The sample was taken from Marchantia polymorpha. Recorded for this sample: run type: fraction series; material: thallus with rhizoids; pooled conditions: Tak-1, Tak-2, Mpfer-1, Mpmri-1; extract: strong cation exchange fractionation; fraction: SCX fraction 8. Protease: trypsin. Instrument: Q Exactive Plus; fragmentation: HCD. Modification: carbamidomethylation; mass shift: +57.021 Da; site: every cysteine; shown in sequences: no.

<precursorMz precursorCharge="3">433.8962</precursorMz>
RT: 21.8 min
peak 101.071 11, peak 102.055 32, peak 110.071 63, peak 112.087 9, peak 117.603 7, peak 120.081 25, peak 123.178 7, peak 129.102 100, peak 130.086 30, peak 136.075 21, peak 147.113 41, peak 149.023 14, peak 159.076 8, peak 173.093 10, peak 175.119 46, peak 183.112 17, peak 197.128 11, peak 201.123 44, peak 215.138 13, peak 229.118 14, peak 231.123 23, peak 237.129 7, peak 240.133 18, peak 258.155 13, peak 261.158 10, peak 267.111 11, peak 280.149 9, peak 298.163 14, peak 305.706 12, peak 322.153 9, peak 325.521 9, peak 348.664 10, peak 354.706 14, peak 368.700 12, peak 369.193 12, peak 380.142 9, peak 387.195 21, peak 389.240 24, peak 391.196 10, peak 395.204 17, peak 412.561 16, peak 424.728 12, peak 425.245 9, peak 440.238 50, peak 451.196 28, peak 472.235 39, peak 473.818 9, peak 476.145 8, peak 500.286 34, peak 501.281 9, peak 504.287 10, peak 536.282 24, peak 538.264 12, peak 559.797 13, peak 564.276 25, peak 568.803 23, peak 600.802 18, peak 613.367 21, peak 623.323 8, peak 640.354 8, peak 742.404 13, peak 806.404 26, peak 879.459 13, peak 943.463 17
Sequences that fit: {"VEKHELLEM[Oxidation]R": "very high, 99%"}
Calculated monoisotopic mass: 1298.6653 Da; Error: +1.2 ppm; Explained intensity: 50%; Backbone bonds with an ion: 8 of 9; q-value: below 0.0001; Species: Marchantia polymorpha; Observed mass: 1298.667 Da
Ion assignments: 102.055 E immonium, 110.071 H immonium, 112.087 R-NH3 immonium, 175.119 y1, 201.123 a2, 229.118 b2, 258.155 y2-CH4SO, 322.153 y2, 368.700 b6 2+, 387.195 y3-CH4SO, 395.204 EKH internal, 412.561 precursor-CH4SO 3+, 425.245 b7 2+, 440.238 y7-CH4SO 2+, 451.196 y3, 472.235 y7 2+, 504.287 y8-CH4SO 2+, 536.282 y8 2+, 564.276 y4, 568.803 y9-CH4SO 2+, 600.802 y9 2+, 613.367 y5-CH4SO, 742.404 y6-CH4SO, 806.404 y6, 879.459 y7-CH4SO, 943.463 y7